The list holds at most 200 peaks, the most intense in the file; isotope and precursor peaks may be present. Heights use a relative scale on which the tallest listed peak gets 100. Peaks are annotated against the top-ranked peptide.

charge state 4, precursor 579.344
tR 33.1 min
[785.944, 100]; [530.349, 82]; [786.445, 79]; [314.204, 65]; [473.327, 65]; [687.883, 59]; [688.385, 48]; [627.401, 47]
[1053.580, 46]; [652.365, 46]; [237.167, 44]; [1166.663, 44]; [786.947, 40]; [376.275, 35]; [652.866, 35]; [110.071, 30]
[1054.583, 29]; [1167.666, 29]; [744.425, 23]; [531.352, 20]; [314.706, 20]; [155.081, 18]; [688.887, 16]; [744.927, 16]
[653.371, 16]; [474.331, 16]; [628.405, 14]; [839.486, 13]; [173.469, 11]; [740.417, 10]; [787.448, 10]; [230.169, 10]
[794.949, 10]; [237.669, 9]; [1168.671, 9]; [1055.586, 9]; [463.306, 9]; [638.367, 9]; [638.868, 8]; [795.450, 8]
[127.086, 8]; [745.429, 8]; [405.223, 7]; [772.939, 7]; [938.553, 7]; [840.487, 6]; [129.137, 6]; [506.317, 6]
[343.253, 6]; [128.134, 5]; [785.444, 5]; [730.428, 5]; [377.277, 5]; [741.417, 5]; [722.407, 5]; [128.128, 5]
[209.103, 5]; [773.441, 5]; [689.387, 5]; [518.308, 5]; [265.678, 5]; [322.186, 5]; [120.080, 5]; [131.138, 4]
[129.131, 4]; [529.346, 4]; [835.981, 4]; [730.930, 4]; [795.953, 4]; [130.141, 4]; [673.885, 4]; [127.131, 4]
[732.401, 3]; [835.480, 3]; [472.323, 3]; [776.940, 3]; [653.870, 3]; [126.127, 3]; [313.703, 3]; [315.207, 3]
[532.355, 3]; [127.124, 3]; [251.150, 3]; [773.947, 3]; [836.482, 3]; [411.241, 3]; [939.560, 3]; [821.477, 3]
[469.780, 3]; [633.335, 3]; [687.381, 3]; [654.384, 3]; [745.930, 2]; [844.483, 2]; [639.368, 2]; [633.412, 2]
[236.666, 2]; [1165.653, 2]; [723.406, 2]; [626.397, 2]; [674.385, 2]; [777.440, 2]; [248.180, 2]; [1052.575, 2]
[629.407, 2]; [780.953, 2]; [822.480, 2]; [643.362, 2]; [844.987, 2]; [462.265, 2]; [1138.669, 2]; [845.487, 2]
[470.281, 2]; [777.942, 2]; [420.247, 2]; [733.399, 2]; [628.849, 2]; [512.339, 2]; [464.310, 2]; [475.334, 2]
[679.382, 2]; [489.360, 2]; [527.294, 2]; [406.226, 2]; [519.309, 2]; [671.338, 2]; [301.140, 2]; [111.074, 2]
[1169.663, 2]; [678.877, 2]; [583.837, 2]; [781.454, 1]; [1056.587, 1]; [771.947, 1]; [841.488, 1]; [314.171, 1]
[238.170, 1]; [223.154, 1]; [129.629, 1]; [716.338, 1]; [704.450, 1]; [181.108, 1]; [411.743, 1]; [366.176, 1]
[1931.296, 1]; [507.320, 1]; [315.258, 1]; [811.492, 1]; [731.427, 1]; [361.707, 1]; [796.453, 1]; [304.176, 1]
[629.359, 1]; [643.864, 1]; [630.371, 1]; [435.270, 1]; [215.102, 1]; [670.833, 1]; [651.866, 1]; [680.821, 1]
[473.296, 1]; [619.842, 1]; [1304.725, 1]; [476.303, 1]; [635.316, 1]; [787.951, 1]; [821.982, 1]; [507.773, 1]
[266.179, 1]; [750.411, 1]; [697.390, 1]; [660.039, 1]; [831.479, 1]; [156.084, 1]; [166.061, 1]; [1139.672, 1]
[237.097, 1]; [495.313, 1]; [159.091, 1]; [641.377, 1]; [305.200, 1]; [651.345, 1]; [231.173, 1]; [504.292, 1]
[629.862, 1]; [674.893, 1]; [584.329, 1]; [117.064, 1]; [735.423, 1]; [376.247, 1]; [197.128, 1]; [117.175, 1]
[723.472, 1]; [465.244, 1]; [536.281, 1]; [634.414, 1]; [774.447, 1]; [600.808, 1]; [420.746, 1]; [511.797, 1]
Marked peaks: y1 +K(+229.16) 376.275; y2 +P 473.327; y2²⁺ 237.167; y3 +G 530.349; y3²⁺ 265.678; y4 +P 627.401; y4²⁺ 314.204; b1 +(+229.16)-L 343.253; b2 +Y 506.317; b4 +FS 740.417; b5 +V 839.486; b6 +V 938.553; b7 +D 1053.580; b8 +L 1166.663; b9²⁺ +H 652.365; b10²⁺ +A 687.883; b11²⁺ +L 744.425; b12²⁺ +T 794.949; b13²⁺ +V 844.483; y3-H2O 512.339; b4-H2O 722.407; b5-H2O 821.477; b9-H2O²⁺ 643.362; b10-H2O²⁺ 678.877; b11-H2O²⁺ 735.423; b12-H2O²⁺ 785.944; b13-H2O²⁺ 835.480; a1 315.258; a5 811.492; a8 1138.669; internal PG-CO 127.086; internal PG 155.081; internal HA-CO 181.108; internal VP 197.128; internal HA 209.103; internal VD 215.102; internal LH-CO 223.154; internal LH 251.150; internal VVD 314.171; internal LHA 322.186; internal DLH 366.176; internal LHAL 435.270; internal VDLH 465.244; Imm-H 110.071; Imm-F 120.080; cleaved tag 230.169; reporter ion 126.127; reporter ion 127.124; reporter ion 127.131; reporter ion 128.128; reporter ion 128.134; reporter ion 129.131; reporter ion 129.137; reporter ion 130.141; reporter ion 131.138; Imm-H iso1 111.074; internal PG iso1 156.084; cleaved tag iso1 231.173; y2²⁺ iso1 237.669; y2²⁺ iso2 238.170; y3²⁺ iso1 266.179; y4²⁺ iso1 314.706; y4²⁺ iso2 315.207; y1 iso1 377.277; y2 iso1 474.331; y2 iso2 475.334; b2 iso1 507.320; y3 iso1 531.352; y3 iso2 532.355; y4 iso1 628.405; y4 iso2 629.407; b9-H2O²⁺ iso1 643.864; b9²⁺ iso1 652.866; b9²⁺ iso2 653.371; b9²⁺ iso3 653.870; b10-H2O²⁺ iso1 679.382; b10²⁺ iso1 688.385; b10²⁺ iso2 688.887; b10²⁺ iso3 689.387; b4-H2O iso1 723.406; b4 iso1 741.417; b11²⁺ iso1 744.927; b11²⁺ iso2 745.429; b11²⁺ iso3 745.930; b12-H2O²⁺ iso1 786.445; b12-H2O²⁺ iso2 786.947; b12-H2O²⁺ iso3 787.448; b12²⁺ iso1 795.450; b12²⁺ iso2 795.953; b12²⁺ iso3 796.453; b5-H2O iso1 822.480; b13-H2O²⁺ iso1 835.981; b13-H2O²⁺ iso2 836.482; b5 iso1 840.487; b5 iso2 841.488; b13²⁺ iso1 844.987; b13²⁺ iso2 845.487; b6 iso1 939.560; b7 iso1 1054.583; b7 iso2 1055.586; b7 iso3 1056.587; a8 iso1 1139.672; b8 iso1 1167.666; b8 iso2 1168.671
Best hit: (+229.16)-LYFSVVDLHALTVPGPK(+229.16)
Conf.: secure
Close rivals: none found
Molecular formula: C105[13C]8H178N22[15N]2O27 | Monoisotopic mass: 2313.3502 Da | Intensity explained: 87% | Bond coverage: 15 of 16 | Species: Chaetomium thermophilum | Order not shown by the fragments: F3-S4

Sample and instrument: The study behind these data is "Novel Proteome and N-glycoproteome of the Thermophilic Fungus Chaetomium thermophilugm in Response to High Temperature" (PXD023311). The sample derives from Thermochaetoides thermophila. Experimental condition: strain: CGMCC 3.17990; material: mycelium; medium: CCM medium; time: 3 days growth; temperature: 30, 50 and 55 °C mixed in one TMT set; fraction: 10. For digestion, trypsin was used. MS instrument: Q Exactive Plus | fragmentation: HCD.